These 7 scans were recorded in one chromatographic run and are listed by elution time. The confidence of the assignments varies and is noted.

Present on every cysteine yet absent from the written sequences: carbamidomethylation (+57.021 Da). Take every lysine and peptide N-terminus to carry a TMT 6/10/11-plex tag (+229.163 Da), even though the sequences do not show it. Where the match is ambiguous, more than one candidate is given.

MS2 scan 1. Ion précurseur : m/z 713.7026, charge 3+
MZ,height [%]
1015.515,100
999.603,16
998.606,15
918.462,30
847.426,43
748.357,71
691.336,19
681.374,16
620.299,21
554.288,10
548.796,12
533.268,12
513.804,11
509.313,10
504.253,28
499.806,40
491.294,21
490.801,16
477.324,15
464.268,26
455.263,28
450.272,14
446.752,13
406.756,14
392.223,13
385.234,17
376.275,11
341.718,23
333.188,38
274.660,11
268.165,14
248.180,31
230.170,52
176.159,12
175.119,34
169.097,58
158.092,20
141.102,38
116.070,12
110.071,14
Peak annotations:
  141.102 int(PA-CO)
  158.092 y1-NH3
  169.097 int(PA)
  175.119 y1
  230.170 whole tag
  268.165 int(VPA)
  333.188 y3
  341.718 b4-H3PO4++
  385.234 b5-H3PO4++
  464.268 b7-H3PO4++
  504.253 b7-H2O++
  513.804 b8-H3PO4++
  533.268 y5
  548.796 y12-H2O++
  620.299 y6
  691.336 y7
  748.357 y8
  847.426 y9
  918.462 y10
  1015.515 y11
Peptide candidates: {"RRAS(ph)SASVPAVGASAEGTR": "85%", "RRASS(ph)ASVPAVGASAEGTR": "15%"}
The fragments leave the site open.

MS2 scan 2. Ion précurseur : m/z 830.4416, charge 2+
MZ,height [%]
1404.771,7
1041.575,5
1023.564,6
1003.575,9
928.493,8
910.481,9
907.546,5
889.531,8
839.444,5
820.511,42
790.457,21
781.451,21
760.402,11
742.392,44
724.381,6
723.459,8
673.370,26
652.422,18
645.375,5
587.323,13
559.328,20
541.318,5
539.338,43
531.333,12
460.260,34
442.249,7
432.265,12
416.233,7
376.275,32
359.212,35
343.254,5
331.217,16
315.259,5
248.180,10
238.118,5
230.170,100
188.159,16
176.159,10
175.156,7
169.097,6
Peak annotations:
  169.097 int(PA)
  230.170 whole tag
  331.217 a1
  359.212 b1
  376.275 y1
  432.265 a2
  442.249 b2-H2O
  460.260 b2
  531.333 a3
  539.338 y2
  541.318 b3-H2O
  559.328 b3
  645.375 a4
  652.422 y3
  673.370 b4
  723.459 y4
  742.392 b5-H3PO4
  781.451 precursor-H3PO4++
  820.511 y5
  839.444 b6-H3PO4
  889.531 y6-H3PO4
  910.481 b7-H3PO4
  1003.575 y7-H3PO4
  1023.564 b8-H3PO4
Peptide candidates: {"ETVNS(ph)PAIYK": "99%"}

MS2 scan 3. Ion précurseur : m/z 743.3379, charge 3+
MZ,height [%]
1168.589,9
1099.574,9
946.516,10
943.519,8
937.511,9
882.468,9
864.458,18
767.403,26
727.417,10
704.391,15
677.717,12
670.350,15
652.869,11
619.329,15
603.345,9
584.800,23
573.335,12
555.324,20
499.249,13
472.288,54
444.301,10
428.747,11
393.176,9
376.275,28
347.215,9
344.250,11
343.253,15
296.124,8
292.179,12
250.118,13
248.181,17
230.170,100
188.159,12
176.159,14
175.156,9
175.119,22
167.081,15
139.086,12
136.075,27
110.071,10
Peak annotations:
  136.075 immonium Y
  175.119 y1
  230.170 whole tag
  472.288 y4
  555.324 y5-H3PO4
  584.800 b8-H3PO4++
  603.345 b3-NH3
  670.350 y6-H3PO4
  704.391 b4-NH3
  767.403 y7-H3PO4
  864.458 y8-H3PO4
  1099.574 b7
  1168.589 b8-H3PO4
Peptide candidates: {"RFSTYSQS(ph)PPDT(ph)PSLR": "85%"}

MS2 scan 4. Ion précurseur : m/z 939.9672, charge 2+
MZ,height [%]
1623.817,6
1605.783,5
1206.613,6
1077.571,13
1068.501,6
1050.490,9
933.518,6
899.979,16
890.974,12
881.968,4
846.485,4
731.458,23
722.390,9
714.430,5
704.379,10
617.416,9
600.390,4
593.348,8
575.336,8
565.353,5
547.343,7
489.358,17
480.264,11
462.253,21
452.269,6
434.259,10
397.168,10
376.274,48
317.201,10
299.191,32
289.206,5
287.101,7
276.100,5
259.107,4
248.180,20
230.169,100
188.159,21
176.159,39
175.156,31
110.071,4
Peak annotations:
  230.169 whole tag
  376.274 y1
  397.168 b1
  462.253 b2-H3PO4
  489.358 y2
  575.336 b3-H3PO4
  600.390 y3-NH3
  617.416 y3
  704.379 b4-H3PO4
  714.430 y4-NH3
  731.458 y4
  846.485 y5
  890.974 precursor-H3PO4++
  933.518 y6
  1050.490 b8-H3PO4
  1077.571 y8
  1206.613 y9
Peptide candidates: {"S(ph)YLEGSSDNQLK": "98%"}

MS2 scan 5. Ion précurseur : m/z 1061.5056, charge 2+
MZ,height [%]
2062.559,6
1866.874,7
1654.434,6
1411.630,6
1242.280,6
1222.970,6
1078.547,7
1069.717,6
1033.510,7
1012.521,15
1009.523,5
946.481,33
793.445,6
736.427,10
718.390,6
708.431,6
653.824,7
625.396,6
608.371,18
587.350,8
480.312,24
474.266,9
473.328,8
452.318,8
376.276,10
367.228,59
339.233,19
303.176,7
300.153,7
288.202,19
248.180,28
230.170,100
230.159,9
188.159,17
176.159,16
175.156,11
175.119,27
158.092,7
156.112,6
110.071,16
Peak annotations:
  110.071 immonium H
  158.092 y1-NH3
  175.119 y1
  230.170 whole tag
  288.202 y2
  300.153 int(IGE)
  339.233 a1
  367.228 b1
  452.318 a2
  474.266 y4
  480.312 b2
  587.350 y5
  608.371 b3
  653.824 b10-H3PO4++
  708.431 a4
  718.390 y6
  736.427 b4
  793.445 b5
  946.481 y8
  1009.523 b7
  1012.521 precursor-H3PO4++
  1078.547 b8-H3PO4
Peptide candidates: {"HLQQGSES(ph)PMMIGELR": "85%", "HLQQGS(ph)ESPMMIGELR": "15%"}
The fragments leave the site open.

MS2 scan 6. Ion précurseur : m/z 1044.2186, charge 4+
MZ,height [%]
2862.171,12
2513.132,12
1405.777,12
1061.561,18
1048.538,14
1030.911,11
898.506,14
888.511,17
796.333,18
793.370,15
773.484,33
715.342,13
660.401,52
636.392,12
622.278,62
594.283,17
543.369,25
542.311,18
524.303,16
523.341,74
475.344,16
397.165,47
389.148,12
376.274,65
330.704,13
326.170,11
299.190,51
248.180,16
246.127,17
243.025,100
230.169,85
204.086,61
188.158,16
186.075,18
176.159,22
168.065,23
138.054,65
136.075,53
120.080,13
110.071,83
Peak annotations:
  110.071 immonium H
  120.080 immonium F
  136.075 immonium Y
  230.169 whole tag
  326.170 int(PVE)
  330.704 y3++
  376.274 y1
  389.148 int(CLD)
  397.165 b1
  523.341 y2
  524.303 b3-H3PO4
  594.283 a3
  622.278 b3
  660.401 y3
  773.484 y4
  793.370 b12-H3PO4++
  888.511 y5
  1030.911 b15++
  1048.538 y6
Peptide candidates: {"S(ph)PQPPVEEEDEHFDDTVVCLDTYNCDLHFK": "90%"}

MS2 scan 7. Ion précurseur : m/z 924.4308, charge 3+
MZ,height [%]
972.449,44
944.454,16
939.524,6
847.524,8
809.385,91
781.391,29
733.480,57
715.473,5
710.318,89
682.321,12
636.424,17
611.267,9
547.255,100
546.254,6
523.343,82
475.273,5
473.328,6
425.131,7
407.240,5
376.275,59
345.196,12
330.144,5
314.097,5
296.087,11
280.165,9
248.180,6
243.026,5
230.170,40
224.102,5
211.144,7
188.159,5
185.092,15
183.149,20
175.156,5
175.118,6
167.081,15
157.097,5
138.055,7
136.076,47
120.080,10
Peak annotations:
  120.080 immonium F
  136.076 immonium Y
  183.149 int(PI-CO)
  211.144 int(PI)
  230.170 whole tag
  345.196 b1
  376.275 y1
  523.343 y2
  547.255 b3
  636.424 y3
  682.321 a4
  710.318 b4
  715.473 y4-H2O
  733.480 y4
  781.391 a5
  809.385 b5
  847.524 y5
  944.454 a6
  972.449 b6
Peptide candidates: {"DSDYVYPS(ph)LESDEDNPIFK": "65%", "DSDYVYPSLES(ph)DEDNPIFK": "35%"}
The fragments leave the site open.

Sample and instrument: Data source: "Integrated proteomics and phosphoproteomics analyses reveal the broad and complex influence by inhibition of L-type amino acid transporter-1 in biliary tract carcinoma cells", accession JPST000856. Material from Homo sapiens was analysed. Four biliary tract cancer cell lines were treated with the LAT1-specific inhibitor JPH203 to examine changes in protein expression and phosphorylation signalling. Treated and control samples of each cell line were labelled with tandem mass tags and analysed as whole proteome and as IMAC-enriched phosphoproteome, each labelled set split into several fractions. Recorded for this sample: strain: KKU-213; material: biliary tract cancer cells; extract: IMAC phosphopeptide enrichment. Proteolysis was carried out with trypsin. MS/MS acquired on Q Exactive.